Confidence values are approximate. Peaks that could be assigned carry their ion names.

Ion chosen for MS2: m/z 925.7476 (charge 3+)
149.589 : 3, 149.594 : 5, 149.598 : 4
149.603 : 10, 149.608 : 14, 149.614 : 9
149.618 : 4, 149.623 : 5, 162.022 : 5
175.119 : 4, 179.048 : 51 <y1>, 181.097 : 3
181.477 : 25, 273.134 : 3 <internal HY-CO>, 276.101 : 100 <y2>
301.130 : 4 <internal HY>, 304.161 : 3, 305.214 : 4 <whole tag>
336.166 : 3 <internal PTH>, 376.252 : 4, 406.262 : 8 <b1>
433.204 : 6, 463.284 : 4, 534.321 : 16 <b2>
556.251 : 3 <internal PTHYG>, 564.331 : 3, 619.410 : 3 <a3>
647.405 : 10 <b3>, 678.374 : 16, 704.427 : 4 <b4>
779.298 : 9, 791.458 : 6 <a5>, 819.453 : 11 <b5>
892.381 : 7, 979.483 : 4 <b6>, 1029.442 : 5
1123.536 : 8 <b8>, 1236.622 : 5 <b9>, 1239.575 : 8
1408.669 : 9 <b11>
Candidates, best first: {"(tmtpro)-TQLGDC(cam)SGIGDPTHYGYSTGQPC(cam)": "99%"}
Chemical formula: C110[13C]7H176N30[15N]2O42S2
Calculated mass: 2774.2237 Da
Bond coverage: 11 of 22
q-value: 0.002
Source protein: Sodium/potassium-transporting ATPase subunit beta-2 (Atp1b2, P14231)
Neutral mass: 2774.221 Da
Residues the ladder does not order: S7-G8, G10-D11, P12-Q21

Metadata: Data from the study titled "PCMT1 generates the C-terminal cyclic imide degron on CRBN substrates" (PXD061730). Organisms in this study: Homo sapiens and Mus musculus. Experimental condition: run type: fraction series; material: hippocampus; tmt channels: wild type and Crbn knockout mice (4 each); fraction: 10. Proteins were cut into peptides with trypsin. Data were collected with HCD fragmentation on Orbitrap Eclipse.